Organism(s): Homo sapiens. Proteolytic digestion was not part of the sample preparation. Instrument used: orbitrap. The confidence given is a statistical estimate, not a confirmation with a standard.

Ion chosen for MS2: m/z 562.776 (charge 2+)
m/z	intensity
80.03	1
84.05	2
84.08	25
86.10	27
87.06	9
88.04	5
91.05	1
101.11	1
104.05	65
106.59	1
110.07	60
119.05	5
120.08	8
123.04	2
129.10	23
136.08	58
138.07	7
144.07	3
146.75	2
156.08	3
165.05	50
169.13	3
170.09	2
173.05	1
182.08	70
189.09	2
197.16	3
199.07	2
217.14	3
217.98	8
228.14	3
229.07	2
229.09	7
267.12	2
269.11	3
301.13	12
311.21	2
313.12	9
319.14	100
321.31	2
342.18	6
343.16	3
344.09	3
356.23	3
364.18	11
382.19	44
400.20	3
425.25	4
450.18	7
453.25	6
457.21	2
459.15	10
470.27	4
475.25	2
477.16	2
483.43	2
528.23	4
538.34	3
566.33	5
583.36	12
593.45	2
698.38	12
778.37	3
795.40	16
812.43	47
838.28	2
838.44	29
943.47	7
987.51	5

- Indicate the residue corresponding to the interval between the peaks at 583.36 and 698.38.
  That is a gap of 115.02, so it matches aspartate (D) (residue mass 115.03).

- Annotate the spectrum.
  182.08 y1, 104.05 imm(M), 136.08 imm(Y), 812.43 b7, 86.10 imm(L/I), 84.08 imm(K-NH3), 795.40 b7-NH3, 583.36 b5, 698.38 b6, 87.06 imm(N), 313.12 y2, 943.47 b8, 229.09 internal-NN, 342.18 internal-INN, 453.25 b4-NH3, 566.33 b5-NH3, 88.04 imm(D), 470.27 b4, 356.23 b3, 343.16 internal-NID, 228.14 internal-IN, 457.21 internal-NNID, 101.11 a1

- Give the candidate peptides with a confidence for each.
  KINNIDNMY [firm]

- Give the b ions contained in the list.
  b3, b4, b5, b6, b7 and b8.

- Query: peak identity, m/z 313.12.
  The peak at m/z 313.12 belongs to y2, i.e. the last 2 residues (MY), charge 1+.

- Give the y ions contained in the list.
  y1 and y2.